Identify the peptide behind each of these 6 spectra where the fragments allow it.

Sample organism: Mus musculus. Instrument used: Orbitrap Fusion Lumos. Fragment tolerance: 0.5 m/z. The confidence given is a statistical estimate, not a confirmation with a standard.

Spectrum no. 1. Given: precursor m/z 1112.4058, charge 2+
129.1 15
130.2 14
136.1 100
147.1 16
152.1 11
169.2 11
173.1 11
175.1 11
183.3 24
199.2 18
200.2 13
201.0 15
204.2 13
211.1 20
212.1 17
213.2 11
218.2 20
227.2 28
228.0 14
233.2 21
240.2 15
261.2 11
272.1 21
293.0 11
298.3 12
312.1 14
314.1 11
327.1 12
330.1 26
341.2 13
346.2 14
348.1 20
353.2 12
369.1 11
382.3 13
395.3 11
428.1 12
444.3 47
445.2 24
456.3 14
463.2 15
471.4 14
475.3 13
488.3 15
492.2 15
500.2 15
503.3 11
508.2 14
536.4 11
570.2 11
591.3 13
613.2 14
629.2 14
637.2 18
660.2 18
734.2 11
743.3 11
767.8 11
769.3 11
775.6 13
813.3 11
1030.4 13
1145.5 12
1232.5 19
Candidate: none found

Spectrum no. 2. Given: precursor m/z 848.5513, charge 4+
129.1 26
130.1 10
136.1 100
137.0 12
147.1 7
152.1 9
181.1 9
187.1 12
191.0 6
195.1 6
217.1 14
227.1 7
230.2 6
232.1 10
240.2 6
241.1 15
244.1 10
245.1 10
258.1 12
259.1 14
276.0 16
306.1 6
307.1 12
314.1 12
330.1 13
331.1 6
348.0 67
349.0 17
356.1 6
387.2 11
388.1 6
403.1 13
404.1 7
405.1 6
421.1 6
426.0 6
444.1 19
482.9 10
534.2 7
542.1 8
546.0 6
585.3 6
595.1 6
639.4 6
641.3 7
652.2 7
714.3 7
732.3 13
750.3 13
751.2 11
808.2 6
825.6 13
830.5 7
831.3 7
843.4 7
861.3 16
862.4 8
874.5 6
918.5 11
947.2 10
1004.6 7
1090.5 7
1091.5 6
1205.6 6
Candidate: DES(ph)EDTKEEEEGGEGEEEDT(ph)KESEEEEK
Posterior probability: 0.35
Close rivals: DES(ph)EDTKEEEEGGEGEEEDTKES(ph)EEEEK, 0.25; DESEDT(ph)KEEEEGGEGEEEDT(ph)KESEEEEK, 0.15; DESEDT(ph)KEEEEGGEGEEEDTKES(ph)EEEEK, 0.15
These differ only in where the modification sits.
Interpreted peaks (top candidate): y1-H2O at 129.1, y1 at 147.1, a2 at 217.1, b2-H2O at 227.1, b2 at 245.1, y2-H2O at 258.1, y2-NH3 at 259.1, y2 at 276.0, b3-H3PO4 at 314.1, y3-H2O at 387.2, y4 at 534.2, y9-H3PO4^2+ at 546.0, y6-H2O or y12-H3PO4^2+ at 732.3, y6 at 750.3, y14-H3PO4^2+ at 825.6, y7-H2O at 861.3, y14^2+ at 874.5, y16-H3PO4^2+ or y24-H3PO4^3+ at 918.5, y17-H3PO4^2+ at 947.2, y9-H3PO4 at 1090.5, y9-H3PO4 iso1 at 1091.5

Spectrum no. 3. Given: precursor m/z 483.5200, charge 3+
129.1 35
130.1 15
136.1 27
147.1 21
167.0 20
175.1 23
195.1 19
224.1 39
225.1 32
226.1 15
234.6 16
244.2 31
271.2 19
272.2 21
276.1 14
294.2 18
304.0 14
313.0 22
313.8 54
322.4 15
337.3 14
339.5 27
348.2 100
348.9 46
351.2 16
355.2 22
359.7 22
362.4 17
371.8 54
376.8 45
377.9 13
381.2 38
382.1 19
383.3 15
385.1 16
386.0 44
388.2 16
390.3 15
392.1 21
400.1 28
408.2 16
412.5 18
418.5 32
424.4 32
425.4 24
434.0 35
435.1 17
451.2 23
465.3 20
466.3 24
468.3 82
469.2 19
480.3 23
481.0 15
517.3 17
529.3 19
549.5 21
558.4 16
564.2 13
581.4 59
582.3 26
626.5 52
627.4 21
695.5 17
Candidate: HSS(ph)PSGHLSHS(ph)R
Posterior probability: 0.85
Close rivals: HSS(ph)PSGHLS(ph)HSR, 0.10; HS(ph)SPSGHLSHS(ph)R, 0.05
These differ only in where the modification sits.
Interpreted peaks (top candidate): y1 at 175.1, y2-H3PO4 at 244.2, y3-H3PO4 at 381.2, b7^2+ at 386.0, b3 at 392.1, p-H3PO4^3+ at 451.2, y4-H3PO4 at 468.3, y4-H3PO4 iso1 at 469.2, y8^2+ at 481.0, y9^2+ at 529.3, y5-H3PO4 at 581.4, y5-H3PO4 iso1 at 582.3

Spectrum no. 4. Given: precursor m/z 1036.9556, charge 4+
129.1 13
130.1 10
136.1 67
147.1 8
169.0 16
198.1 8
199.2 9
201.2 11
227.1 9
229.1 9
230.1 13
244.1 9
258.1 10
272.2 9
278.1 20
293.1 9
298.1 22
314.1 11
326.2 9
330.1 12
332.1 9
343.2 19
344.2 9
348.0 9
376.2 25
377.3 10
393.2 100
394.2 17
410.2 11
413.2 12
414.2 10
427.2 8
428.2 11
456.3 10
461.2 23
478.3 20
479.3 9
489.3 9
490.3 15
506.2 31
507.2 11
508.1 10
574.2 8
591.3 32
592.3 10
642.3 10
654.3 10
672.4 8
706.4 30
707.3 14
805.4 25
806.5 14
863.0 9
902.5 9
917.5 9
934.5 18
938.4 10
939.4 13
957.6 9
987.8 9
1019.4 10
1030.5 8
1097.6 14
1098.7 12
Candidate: no peptide assigned

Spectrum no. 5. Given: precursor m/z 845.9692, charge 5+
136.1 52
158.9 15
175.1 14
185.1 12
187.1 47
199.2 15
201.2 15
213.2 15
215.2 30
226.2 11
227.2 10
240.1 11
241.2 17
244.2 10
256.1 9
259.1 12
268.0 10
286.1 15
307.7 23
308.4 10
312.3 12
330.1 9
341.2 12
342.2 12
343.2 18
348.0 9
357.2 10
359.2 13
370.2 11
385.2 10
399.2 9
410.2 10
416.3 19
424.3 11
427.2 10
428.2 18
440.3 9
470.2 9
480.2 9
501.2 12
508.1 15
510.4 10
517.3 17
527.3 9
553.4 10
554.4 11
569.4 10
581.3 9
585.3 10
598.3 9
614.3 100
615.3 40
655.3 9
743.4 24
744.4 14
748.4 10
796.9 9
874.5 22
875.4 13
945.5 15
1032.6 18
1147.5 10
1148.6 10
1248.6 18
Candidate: no reliable match

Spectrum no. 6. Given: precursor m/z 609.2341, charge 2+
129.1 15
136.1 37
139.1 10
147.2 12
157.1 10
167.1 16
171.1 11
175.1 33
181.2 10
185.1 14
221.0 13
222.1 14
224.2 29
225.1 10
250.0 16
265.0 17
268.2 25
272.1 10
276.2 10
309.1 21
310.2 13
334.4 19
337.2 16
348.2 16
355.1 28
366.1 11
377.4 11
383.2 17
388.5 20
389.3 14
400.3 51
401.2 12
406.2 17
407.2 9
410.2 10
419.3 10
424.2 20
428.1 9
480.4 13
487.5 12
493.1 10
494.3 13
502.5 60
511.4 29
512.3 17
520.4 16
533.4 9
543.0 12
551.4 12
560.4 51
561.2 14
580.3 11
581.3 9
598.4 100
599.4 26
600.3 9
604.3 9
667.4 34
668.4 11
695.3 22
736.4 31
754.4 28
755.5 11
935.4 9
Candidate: S(ph)PTSS(ph)PTPQR
Posterior probability: 0.90
Close rivals: SPT(ph)SS(ph)PTPQR, 0.05
These differ only in where the modification sits.
Interpreted peaks (top candidate): y1-H2O at 157.1, b2-H3PO4 at 167.1, y1 at 175.1, b2 at 265.0, b3-H3PO4 at 268.2, b3-H2O at 348.2, b4-H3PO4 at 355.1, b3 at 366.1, y3-NH3 or y6^2+ at 383.2, y3 at 400.3, y3 iso1 at 401.2, p-H3PO4^2+ at 560.4, y5 at 598.4, y5 iso1 at 599.4, y6-H3PO4 at 667.4, y6-H3PO4 iso1 at 668.4, y7-H3PO4 at 754.4, y7-H3PO4 iso1 at 755.5, y8-H2O at 935.4